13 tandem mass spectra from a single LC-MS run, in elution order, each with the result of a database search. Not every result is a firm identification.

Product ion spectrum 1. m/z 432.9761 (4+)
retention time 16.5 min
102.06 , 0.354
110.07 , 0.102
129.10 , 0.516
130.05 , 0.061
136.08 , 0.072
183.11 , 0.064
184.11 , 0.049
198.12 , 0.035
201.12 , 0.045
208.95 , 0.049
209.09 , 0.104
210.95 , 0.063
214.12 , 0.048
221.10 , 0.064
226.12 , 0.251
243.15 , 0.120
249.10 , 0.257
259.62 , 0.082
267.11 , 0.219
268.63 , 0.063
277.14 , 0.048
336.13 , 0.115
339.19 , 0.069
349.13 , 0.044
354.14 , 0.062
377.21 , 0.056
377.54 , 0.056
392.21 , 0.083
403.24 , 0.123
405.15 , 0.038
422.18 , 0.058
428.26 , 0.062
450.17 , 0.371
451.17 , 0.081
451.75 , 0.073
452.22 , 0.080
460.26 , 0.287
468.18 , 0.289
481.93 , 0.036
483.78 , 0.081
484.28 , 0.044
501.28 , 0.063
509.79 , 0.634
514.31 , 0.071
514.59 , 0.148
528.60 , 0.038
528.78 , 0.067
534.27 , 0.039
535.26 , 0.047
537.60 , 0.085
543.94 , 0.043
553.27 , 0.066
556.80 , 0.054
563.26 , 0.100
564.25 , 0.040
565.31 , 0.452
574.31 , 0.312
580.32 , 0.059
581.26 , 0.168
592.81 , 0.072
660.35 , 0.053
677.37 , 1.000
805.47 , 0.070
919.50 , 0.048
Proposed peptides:
1. EHSNLEVNKPKNRY via the M+1 peak, very strong
Elemental formula: C74H118N24O24
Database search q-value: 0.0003
Marked peaks:
- 102.06: a1
- 110.07: imm. H
- 136.08: imm. Y
- 214.12: internal-VN
- 243.15: internal-NK
- 249.10: b2-H2O
- 267.11: b2
- 336.13: b3-H2O
- 339.19: y5++
- 354.14: b3
- 403.24: y6++
- 450.17: b4-H2O
- 451.75: y7-NH3++
- 452.22: y3
- 460.26: y7++
- 468.18: b4
- 501.28: y8-NH3++
- 509.79: y8++
- 553.27: a5
- 563.26: b5-H2O
- 565.31: y9-H2O++
- 574.31: y9++
- 580.32: y4
- 581.26: b5
- 660.35: y5-NH3
- 677.37: y5
- 805.47: y6
- 919.50: y7

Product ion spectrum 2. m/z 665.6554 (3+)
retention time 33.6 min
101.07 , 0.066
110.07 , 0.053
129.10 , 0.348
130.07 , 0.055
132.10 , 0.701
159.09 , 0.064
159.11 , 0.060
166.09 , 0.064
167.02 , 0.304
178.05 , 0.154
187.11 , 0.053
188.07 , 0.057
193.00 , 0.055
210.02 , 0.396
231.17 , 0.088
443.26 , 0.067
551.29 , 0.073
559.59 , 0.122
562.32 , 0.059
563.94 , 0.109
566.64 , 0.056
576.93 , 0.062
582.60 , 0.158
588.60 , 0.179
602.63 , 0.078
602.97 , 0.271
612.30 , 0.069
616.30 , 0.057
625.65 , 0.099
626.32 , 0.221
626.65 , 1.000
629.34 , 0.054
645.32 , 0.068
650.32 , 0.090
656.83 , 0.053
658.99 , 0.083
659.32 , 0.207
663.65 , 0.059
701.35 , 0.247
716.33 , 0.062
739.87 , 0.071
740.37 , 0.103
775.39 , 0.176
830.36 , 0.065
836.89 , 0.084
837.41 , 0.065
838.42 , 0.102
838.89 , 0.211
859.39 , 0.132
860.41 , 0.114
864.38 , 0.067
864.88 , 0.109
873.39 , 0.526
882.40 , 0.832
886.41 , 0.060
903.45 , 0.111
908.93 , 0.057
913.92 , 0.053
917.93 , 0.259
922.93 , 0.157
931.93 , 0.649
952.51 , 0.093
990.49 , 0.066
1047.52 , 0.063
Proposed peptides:
1. KAKDWGSSSGSQGREDSVL via the M+1 peak, very strong
Elemental formula: C82H132N26O32
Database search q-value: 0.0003
Marked peaks:
- 101.07: imm. Q
- 132.10: y1
- 159.09: imm. W
- 159.11: internal-SV-CO
- 187.11: internal-SV
- 231.17: y2
- 443.26: b4
- 629.34: b5
- 659.32: p-H2O+++
- 701.35: y6-NH3
- 775.39: y7
- 830.36: b16-NH3++
- 838.89: b16++
- 873.39: b17-H2O++
- 882.40: b17++
- 886.41: y8-NH3
- 903.45: y8
- 922.93: b18-H2O++
- 931.93: b18++
- 990.49: y9
- 1047.52: y10

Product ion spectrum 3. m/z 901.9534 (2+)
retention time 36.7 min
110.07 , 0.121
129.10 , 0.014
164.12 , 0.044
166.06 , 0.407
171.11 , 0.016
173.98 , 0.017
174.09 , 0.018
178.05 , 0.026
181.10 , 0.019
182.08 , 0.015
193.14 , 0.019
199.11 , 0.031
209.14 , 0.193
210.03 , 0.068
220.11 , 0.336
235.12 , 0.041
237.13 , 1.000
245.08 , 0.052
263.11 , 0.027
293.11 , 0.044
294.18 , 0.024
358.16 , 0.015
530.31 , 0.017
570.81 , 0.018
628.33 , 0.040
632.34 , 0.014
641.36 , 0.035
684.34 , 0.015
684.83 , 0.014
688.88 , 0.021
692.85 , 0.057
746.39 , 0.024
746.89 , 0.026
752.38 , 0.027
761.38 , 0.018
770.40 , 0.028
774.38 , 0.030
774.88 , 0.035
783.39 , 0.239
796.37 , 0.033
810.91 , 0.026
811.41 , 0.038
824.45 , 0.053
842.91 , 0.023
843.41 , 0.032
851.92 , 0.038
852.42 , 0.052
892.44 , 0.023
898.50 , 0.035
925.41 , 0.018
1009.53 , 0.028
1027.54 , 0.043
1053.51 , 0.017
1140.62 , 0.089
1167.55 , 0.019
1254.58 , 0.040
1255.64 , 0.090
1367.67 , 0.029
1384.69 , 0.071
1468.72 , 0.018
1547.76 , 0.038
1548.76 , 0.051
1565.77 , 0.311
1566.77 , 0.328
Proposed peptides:
1. VHPTLSNKEKEIDEY via the M+1 peak, very strong
Elemental formula: C79H124N20O28
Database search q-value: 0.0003
Marked peaks:
- 110.07: imm. H
- 171.11: internal-PT-CO
- 181.10: internal-PT-H2O
- 182.08: y1
- 199.11: internal-PT
- 209.14: a2
- 235.12: internal-HP
- 237.13: b2
- 245.08: internal-DE
- 293.11: y2-H2O
- 358.16: internal-EID
- 530.31: b5-H2O
- 632.34: b11++
- 641.36: internal-PTLSNK
- 684.34: y11++
- 688.88: b12++
- 746.39: b13++
- 746.89: b13++ 13C
- 774.38: y13-H2O++
- 774.88: y13-NH3++
- 783.39: y13++
- 796.37: y6
- 810.91: b14++
- 811.41: b14++ 13C
- 842.91: y14-H2O++
- 843.41: y14-NH3++
- 851.92: y14++
- 852.42: y14++ 13C
- 892.44: p-H2O++
- 925.41: y7
- 1053.51: y8
- 1167.55: y9
- 1254.58: y10
- 1367.67: y11
- 1468.72: y12
- 1547.76: y13-H2O
- 1548.76: y13-H2O 13C
- 1565.77: y13
- 1566.77: y13 13C

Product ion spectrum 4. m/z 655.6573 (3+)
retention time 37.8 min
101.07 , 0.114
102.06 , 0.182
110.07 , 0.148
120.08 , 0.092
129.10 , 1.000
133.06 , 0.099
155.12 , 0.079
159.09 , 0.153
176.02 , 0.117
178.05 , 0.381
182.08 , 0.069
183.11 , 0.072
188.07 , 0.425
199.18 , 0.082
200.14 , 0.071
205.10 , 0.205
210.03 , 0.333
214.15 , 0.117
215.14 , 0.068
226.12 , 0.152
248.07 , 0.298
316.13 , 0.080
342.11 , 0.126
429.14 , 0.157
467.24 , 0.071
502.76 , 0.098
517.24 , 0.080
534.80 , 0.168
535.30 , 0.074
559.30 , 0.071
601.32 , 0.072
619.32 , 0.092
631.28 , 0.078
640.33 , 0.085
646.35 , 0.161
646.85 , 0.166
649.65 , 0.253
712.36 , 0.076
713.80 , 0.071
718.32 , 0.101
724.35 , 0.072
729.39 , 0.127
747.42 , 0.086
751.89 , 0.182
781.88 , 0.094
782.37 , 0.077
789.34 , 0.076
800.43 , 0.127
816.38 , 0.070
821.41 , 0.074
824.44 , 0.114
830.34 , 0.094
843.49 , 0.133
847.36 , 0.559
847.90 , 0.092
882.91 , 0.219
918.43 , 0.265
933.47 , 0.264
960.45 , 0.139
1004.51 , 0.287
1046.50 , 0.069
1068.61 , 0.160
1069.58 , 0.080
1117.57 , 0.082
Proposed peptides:
1. KAAMDNSEIAGEKKSAQW via the M+1 peak, very strong
Elemental formula: C83H134N24O29S
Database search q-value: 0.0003
Marked peaks:
- 101.07: imm. Q
- 102.06: imm. E
- 159.09: imm. W
- 183.11: b2-NH3
- 200.14: b2
- 205.10: y1
- 316.13: y2-NH3
- 467.24: y8++
- 502.76: y9++
- 517.24: b5
- 559.30: y10++
- 619.32: y5
- 631.28: b6
- 649.65: p-NH3+++
- 718.32: b7
- 724.35: y13++
- 747.42: y6
- 781.88: y14++
- 830.34: b8-NH3
- 847.36: b8
- 882.91: y16++
- 918.43: y17++
- 933.47: y8
- 960.45: b9
- 1004.51: y9

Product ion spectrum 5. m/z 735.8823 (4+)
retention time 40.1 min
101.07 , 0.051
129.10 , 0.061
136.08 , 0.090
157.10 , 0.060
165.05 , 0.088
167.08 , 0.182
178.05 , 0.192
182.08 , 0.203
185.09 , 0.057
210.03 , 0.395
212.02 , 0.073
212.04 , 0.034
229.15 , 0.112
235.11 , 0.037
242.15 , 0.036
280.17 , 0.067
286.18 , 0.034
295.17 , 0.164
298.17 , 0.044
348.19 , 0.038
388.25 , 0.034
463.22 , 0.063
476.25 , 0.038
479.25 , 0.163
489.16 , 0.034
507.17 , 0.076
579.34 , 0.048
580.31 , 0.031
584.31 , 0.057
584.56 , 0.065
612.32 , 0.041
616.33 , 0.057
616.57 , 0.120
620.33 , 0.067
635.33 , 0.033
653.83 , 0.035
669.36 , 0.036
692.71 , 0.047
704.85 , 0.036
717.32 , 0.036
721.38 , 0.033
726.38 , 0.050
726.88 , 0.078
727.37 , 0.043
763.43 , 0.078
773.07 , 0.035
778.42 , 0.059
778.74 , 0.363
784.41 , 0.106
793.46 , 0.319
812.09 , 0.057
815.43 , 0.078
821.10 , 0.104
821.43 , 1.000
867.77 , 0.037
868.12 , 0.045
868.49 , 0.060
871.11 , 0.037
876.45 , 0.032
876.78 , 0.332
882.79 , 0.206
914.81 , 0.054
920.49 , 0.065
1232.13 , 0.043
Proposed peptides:
1. IARKPEDRSSEKKPLPGN[+0.9840]AEEQPSLY, weak
2. IARKPEDRSSEKKPLPGNAEEQ[+0.9840]PSLY, very weak
3. IARKPEDRSSEKKPLPGNAEEQPSLY via the M+1 peak, very weak
Marked peaks, taking the likeliest candidate:
- 101.07: imm. Q
- 136.08: imm. Y
- 182.08: y1
- 280.17: internal-PSL-H2O
- 295.17: y2
- 298.17: internal-PSL
- 479.25: y4
- 579.34: b15+++
- 635.33: b11++
- 692.71: b19+++
- 763.43: b13++
- 778.74: b21+++
- 821.43: b22+++
- 868.49: b15++
- 882.79: b24+++
- 920.49: b25+++

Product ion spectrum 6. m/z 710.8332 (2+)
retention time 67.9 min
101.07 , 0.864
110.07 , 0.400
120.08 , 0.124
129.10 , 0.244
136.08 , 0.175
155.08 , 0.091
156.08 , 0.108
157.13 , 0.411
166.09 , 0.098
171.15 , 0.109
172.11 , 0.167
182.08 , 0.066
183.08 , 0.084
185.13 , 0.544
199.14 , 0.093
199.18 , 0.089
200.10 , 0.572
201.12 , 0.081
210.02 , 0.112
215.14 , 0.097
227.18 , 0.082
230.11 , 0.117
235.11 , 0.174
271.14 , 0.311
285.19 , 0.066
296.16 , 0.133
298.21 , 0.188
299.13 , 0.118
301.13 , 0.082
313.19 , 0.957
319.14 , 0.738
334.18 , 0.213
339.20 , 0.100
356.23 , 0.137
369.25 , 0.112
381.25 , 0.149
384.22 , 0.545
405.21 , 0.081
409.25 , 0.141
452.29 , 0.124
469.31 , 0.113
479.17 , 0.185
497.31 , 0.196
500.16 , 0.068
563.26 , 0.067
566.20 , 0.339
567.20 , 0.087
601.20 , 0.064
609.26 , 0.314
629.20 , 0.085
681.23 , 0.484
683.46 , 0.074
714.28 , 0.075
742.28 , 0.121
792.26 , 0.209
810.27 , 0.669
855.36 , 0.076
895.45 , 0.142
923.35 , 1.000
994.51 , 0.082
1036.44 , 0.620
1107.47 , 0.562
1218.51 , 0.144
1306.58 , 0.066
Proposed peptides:
1. LAQALLEDSC[+57.0215]HY via the M+1 peak, very strong
Elemental formula: C61H94N16O21S
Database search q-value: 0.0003
Marked peaks:
- 101.07: imm. Q
- 110.07: imm. H
- 136.08: imm. Y
- 157.13: a2
- 172.11: internal-AQ-CO
- 182.08: y1
- 185.13: b2
- 199.18: internal-LL-CO
- 200.10: internal-AQ
- 227.18: internal-LL
- 271.14: internal-AQA
- 285.19: a3
- 296.16: b3-NH3
- 298.21: internal-ALL
- 301.13: y2-H2O
- 313.19: b3
- 319.14: y2
- 356.23: a4
- 384.22: b4
- 469.31: a5
- 479.17: y3
- 497.31: b5
- 500.16: internal-DSC[+57.0215]H
- 566.20: y4
- 609.26: y10-H2O++
- 681.23: y5
- 792.26: y6-H2O
- 810.27: y6
- 923.35: y7
- 1036.44: y8
- 1107.47: y9
- 1218.51: y10-NH3
- 1306.58: y11

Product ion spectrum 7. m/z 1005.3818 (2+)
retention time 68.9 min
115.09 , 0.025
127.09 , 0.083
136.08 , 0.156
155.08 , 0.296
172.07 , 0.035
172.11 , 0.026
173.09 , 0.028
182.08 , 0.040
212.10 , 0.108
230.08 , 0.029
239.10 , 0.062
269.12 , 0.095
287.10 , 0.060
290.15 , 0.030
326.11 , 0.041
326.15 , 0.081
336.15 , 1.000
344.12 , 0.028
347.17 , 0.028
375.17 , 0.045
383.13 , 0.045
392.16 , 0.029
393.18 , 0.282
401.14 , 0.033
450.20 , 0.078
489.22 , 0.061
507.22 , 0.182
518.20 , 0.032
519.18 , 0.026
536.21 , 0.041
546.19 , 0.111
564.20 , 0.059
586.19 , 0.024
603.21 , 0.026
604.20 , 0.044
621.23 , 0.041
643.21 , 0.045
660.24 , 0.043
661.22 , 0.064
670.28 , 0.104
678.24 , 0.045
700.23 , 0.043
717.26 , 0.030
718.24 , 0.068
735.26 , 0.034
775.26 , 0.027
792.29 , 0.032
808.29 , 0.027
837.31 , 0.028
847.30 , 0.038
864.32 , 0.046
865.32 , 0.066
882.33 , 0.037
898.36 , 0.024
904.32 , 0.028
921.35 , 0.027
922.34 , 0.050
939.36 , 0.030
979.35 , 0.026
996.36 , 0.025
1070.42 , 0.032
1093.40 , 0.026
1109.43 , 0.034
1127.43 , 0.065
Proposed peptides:
1. GGGDGGYNGFGGDGGNYGGGPGY via the M+1 peak, strong
Elemental formula: C85H109N25O33
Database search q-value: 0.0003
Marked peaks:
- 127.09: internal-GP-CO
- 136.08: imm. Y
- 155.08: internal-GP
- 172.07: b3
- 182.08: y1
- 212.10: internal-GGP
- 230.08: internal-GGD
- 239.10: y2
- 269.12: internal-GGGP
- 287.10: b4
- 326.11: b5-H2O
- 336.15: y3
- 344.12: b5
- 375.17: y4-H2O
- 383.13: b6-H2O
- 392.16: internal-GGYN
- 393.18: y4
- 401.14: b6
- 450.20: y5
- 507.22: y6
- 536.21: a7
- 546.19: b7-H2O
- 564.20: b7
- 660.24: b8-H2O
- 661.22: b8-NH3
- 670.28: y7
- 678.24: b8
- 717.26: b9-H2O
- 718.24: b9-NH3
- 735.26: b9
- 864.32: b10-H2O
- 865.32: b10-NH3
- 882.33: b10
- 898.36: y10
- 921.35: b11-H2O
- 922.34: b11-NH3
- 939.36: b11
- 979.35: b12-NH3
- 1070.42: y12
- 1093.40: b13-H2O
- 1109.43: y13-H2O
- 1127.43: y13

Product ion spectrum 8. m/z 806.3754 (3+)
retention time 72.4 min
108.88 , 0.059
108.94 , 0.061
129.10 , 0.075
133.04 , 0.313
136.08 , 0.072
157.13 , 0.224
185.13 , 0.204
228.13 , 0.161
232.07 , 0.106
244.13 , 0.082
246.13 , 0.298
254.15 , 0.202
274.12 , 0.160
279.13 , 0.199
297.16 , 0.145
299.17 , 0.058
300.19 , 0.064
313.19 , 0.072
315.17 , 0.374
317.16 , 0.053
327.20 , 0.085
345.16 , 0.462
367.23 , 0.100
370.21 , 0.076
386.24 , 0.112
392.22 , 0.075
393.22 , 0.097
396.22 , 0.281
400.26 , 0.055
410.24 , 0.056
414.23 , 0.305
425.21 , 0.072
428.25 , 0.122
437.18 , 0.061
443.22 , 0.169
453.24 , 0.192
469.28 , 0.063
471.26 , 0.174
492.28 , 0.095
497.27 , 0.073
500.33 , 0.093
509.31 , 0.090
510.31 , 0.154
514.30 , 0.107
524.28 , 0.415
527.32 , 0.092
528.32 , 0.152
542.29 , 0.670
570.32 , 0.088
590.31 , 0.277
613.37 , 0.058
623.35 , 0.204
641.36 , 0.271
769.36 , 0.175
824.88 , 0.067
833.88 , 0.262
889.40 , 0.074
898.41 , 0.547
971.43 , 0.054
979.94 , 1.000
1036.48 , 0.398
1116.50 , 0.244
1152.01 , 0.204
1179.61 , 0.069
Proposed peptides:
1. IAC[+57.0215]LYEENEDGEVVRVRDSY via the M+1 peak, very strong
Elemental formula: C102H158N28O38S
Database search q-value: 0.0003
Marked peaks:
- 133.04: imm. C(cam)
- 136.08: imm. Y
- 157.13: a2
- 185.13: b2
- 317.16: a3
- 345.16: b3
- 437.18: internal-C[+57.0215]LY
- 497.27: y8++
- 590.31: y10++
- 769.36: y13++
- 824.88: y14-H2O++
- 833.88: y14++
- 889.40: b15++
- 898.41: y15++
- 971.43: y16-NH3++
- 979.94: y16++
- 1036.48: y17++
- 1116.50: y18++
- 1152.01: y19++
- 1179.61: y10

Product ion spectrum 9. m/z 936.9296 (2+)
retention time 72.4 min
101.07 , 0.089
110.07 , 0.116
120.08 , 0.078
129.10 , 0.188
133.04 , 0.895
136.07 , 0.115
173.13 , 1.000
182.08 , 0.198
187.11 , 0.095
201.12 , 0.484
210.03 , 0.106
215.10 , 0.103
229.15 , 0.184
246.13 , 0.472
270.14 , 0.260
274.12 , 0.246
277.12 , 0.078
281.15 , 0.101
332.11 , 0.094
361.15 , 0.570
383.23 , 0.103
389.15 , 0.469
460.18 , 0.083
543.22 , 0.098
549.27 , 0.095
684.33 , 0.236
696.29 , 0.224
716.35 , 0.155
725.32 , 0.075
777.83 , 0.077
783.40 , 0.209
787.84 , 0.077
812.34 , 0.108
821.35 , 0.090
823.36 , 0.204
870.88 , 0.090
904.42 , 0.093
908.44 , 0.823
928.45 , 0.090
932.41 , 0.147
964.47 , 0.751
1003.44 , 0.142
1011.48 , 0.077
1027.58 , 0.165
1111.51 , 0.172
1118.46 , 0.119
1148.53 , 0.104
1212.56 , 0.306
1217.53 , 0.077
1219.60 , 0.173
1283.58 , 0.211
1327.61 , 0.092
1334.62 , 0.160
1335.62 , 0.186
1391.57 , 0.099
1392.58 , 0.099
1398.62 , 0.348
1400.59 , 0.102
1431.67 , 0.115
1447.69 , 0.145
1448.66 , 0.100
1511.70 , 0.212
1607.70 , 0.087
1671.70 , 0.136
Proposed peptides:
1. TVC[+57.0215]LDATM[+15.9949]PRVSEDVY via the M+1 peak, very strong
Elemental formula: C78H126N20O29S2
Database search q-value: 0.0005
Marked peaks:
- 133.04: imm. C(cam)
- 136.07: imm. Y
- 173.13: a2
- 182.08: y1
- 201.12: b2
- 281.15: y2
- 332.11: internal-SED
- 361.15: b3
- 389.15: internal-C[+57.0215]LD
- 684.33: internal-PRVSED
- 787.84: b14-NH3++
- 964.47: y8
- 1111.51: y9
- 1212.56: y10
- 1219.60: y11-CH4SO
- 1283.58: y11
- 1334.62: y12-CH4SO
- 1335.62: y12-CH4SO 13C
- 1398.62: y12
- 1511.70: y13

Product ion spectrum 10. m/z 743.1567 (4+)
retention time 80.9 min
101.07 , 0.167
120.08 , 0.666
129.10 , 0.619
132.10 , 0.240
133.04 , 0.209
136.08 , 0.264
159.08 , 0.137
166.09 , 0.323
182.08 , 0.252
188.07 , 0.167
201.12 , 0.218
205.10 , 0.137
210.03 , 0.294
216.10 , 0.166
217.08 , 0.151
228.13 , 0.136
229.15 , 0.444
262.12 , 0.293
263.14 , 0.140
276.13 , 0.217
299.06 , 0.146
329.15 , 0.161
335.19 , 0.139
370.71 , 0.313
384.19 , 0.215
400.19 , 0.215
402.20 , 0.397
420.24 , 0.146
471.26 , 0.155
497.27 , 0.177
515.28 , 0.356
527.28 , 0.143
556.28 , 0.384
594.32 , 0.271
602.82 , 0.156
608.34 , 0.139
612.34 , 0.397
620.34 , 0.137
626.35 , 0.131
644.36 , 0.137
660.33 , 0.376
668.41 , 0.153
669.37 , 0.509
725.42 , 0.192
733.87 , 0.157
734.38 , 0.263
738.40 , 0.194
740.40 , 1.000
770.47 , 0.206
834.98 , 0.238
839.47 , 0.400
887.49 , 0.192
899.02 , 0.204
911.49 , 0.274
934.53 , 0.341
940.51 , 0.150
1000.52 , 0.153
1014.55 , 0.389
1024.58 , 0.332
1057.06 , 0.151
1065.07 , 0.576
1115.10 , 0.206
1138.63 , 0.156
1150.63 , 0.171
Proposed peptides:
1. RQDGVLAVTC[+57.0215]AQEGVIRVKPQVSESKL via the M+2 peak, strong
Elemental formula: C126H219N39O41S
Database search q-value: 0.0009
Marked peaks:
- 101.07: imm. Q
- 132.10: y1
- 133.04: imm. C(cam)
- 335.19: b6++
- 370.71: b7++
- 400.19: b3
- 420.24: b8++
- 556.28: b5
- 644.36: y6-H2O
- 669.37: b6
- 738.40: p-NH3++++
- 740.40: b7
- 770.47: y14++
- 834.98: y15++
- 839.47: b8
- 887.49: y8
- 899.02: y16++
- 934.53: y17++
- 940.51: b9
- 1014.55: y18++
- 1065.07: y19++

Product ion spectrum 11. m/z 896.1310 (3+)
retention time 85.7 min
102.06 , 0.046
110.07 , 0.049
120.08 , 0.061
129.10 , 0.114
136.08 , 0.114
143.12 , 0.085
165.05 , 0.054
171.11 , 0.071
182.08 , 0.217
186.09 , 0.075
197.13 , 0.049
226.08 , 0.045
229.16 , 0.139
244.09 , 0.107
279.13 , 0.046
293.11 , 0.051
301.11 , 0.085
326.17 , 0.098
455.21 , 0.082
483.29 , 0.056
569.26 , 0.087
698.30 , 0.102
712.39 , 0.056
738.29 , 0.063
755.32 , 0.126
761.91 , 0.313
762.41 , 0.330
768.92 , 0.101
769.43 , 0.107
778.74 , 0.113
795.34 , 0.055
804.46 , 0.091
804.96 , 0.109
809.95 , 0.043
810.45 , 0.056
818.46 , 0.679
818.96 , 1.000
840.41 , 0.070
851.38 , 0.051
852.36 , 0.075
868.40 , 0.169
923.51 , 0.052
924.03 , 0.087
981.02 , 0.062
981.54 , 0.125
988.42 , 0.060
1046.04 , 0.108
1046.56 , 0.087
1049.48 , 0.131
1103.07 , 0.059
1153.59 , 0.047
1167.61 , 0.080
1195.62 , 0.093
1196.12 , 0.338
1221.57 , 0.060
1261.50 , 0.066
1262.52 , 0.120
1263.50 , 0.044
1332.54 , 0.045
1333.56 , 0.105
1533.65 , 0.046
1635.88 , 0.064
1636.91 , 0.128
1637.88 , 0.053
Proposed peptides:
1. VPSAKVEVVEERQ[+0.9840]AIPLDENEGIY via the M+1 peak, moderate
2. VPSAKVEVVEERQAIPLDENEGIY via the M+2 peak, very weak
Marked peaks, taking the likeliest candidate:
- 102.06: imm. E
- 136.08: imm. Y
- 182.08: y1
- 197.13: b2
- 301.11: internal-NEG
- 326.17: internal-PLD
- 455.21: internal-PLDE
- 483.29: b5
- 569.26: internal-PLDEN
- 698.30: internal-PLDENE
- 762.41: b14++
- 809.95: b15-H2O++
- 810.45: b15-H2O++ 13C
- 818.96: b15++
- 924.03: b17++
- 981.54: b18++
- 1046.04: b19++
- 1049.48: y9
- 1103.07: b20++
- 1167.61: b11
- 1196.12: b22++
- 1636.91: b15

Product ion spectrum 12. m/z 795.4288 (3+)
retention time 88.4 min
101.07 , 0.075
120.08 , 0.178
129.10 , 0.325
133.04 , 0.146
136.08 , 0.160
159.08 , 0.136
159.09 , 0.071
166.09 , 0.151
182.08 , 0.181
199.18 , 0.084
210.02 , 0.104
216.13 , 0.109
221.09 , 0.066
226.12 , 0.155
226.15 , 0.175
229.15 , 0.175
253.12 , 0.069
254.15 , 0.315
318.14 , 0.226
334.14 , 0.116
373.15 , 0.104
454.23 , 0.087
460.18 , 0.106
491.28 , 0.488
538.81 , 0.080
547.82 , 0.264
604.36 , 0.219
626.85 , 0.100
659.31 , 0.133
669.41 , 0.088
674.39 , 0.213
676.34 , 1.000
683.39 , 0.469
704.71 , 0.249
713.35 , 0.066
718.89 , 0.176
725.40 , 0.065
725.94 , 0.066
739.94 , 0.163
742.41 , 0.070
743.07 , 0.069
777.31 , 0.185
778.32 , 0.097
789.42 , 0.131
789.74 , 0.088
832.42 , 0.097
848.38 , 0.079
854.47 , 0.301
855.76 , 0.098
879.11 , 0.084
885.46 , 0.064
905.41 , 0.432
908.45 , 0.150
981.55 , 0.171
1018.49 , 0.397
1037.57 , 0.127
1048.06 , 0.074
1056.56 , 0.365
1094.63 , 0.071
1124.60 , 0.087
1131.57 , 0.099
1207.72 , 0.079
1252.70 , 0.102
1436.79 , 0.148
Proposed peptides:
1. ASLPQVERGVSKIIGGDPKGNNF via the M+1 peak, very strong
Elemental formula: C104H171N31O33
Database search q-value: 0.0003
Marked peaks:
- 101.07: imm. Q
- 120.08: imm. F
- 159.08: b2
- 166.09: y1
- 216.13: internal-SK
- 226.12: internal-PQ
- 226.15: internal-PK
- 254.15: b3-H2O
- 454.23: internal-PQVE
- 626.85: b12++
- 659.31: y6-NH3
- 674.39: b13-H2O++
- 676.34: y6
- 683.39: b13++
- 704.71: y20+++
- 739.94: b14++
- 742.41: y21+++
- 789.42: p-NH3+++
- 848.38: y8
- 854.47: b17++
- 885.46: y17-H2O++
- 905.41: y9
- 1018.49: y10
- 1037.57: b10
- 1048.06: y20-NH3++
- 1056.56: y20++
- 1124.60: b11
- 1131.57: y11
- 1252.70: b12

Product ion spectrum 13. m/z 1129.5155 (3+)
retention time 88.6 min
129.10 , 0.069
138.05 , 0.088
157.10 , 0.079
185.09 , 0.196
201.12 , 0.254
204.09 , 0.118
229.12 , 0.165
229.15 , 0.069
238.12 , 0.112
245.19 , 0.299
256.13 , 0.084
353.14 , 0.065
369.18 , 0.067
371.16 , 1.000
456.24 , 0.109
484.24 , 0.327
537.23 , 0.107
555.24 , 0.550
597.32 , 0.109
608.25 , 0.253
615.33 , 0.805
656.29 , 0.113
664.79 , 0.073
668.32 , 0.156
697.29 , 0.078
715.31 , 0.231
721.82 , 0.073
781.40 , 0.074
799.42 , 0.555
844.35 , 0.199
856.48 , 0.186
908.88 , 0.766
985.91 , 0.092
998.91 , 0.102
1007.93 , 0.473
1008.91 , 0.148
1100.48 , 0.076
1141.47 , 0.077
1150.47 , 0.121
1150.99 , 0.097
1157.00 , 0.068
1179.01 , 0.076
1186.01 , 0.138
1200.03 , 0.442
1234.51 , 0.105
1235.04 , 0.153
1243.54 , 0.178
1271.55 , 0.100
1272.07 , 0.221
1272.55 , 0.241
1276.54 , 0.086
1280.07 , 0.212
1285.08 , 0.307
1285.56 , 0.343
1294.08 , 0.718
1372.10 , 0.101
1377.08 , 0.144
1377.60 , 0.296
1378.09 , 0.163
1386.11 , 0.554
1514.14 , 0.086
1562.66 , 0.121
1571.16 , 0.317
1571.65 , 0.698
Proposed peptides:
1. DDGRRDPSSNDINGGMEPTPSTVSTPSPSADLL via the M+1 peak, strong
Elemental formula: C137H221N41O57S
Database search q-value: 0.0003
Marked peaks:
- 157.10: internal-PS-CO
- 185.09: internal-PS
- 201.12: internal-TV
- 229.12: internal-DI
- 238.12: internal-PSA-H2O
- 245.19: y2
- 256.13: internal-PSA
- 369.18: internal-PSPS
- 371.16: internal-PSAD
- 484.24: internal-PTPST
- 555.24: internal-PSPSAD
- 597.32: y6-H2O
- 608.25: b11++
- 615.33: y6
- 656.29: b12-NH3++
- 664.79: b12++
- 697.29: b6-H2O
- 715.31: b6
- 721.82: b13++
- 781.40: y8-H2O
- 799.42: y8
- 844.35: b16++
- 908.88: b17++
- 998.91: b19-H2O++
- 1007.93: b19++
- 1100.48: b10
- 1141.47: b22-H2O++
- 1200.03: b23++
- 1235.04: b24-NH3++
- 1243.54: b24++
- 1285.08: b25-H2O++
- 1285.56: b25-NH3++
- 1294.08: b25++
- 1377.08: b27-H2O++
- 1377.60: b27-NH3++
- 1386.11: b27++
- 1562.66: b31-NH3++

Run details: Species: Homo sapiens. Sarkosyl-insoluble filaments were extracted from cortex of individuals with FTLD-TDP Type C and analysed by chymotryptic peptide mass spectrometry. The aim was to identify the proteins that make up the filaments, including ANXA11 together with TDP-43. Runs are STAGE-tip peptide fractions from two individuals. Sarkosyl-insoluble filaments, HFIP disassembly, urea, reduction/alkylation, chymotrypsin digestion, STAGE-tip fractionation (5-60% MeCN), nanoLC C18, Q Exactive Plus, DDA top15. Protease for the digest: chymotrypsin. The measurements used Q Exactive Plus as the mass spectrometer and HCD for fragmentation.